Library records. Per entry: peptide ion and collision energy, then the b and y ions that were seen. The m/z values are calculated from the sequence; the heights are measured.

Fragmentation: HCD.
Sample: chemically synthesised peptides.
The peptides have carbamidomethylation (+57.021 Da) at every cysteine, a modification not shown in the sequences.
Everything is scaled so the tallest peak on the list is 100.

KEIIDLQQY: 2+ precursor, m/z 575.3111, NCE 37
182.0812	57	y1
258.1448	18	b2
300.1736	2	b5++
310.1397	13	y2
356.7156	1	b6++
371.2289	41	b3
484.3130	36	b4
599.3399	100	b5
712.4240	34	b6
840.4825	15	b7
968.5411	2	b8

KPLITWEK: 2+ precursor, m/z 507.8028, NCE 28
147.1128	48	y1
226.1550	22	b2
276.1554	17	y2
339.2391	11	b3
434.7500	2	b7++
443.7553	87	y7++
452.3231	13	b4
462.2347	19	y3
553.3708	6	b5
563.2824	34	y4
676.3665	25	y5
739.4501	8	b6
789.4505	30	y6
868.4927	16	b7
886.5033	100	y7

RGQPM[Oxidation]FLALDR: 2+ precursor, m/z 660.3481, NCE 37
175.1190	100	y1
214.1299	4	b2
290.1459	4	y2
293.6419	5	b5++
294.1792	2	y5++
342.1884	10	b3
367.1761	2	b6++
403.2299	3	y3
459.2367	3	b8++
474.2671	7	y4
489.7575	2	y8++
587.3511	5	y5
733.3450	5	b6
734.4196	6	y6
846.4291	3	b7
917.4662	4	b8
1030.5503	1	b9
1145.5771	5	b10
1163.5878	2	y10

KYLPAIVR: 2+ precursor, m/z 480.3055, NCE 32
175.1190	7	y1
274.1874	1	y2
278.1843	5	y5++
292.1656	6	b2
405.2496	12	b3
458.3085	3	y4
555.3613	100	y5
668.4454	50	y6
831.5087	50	y7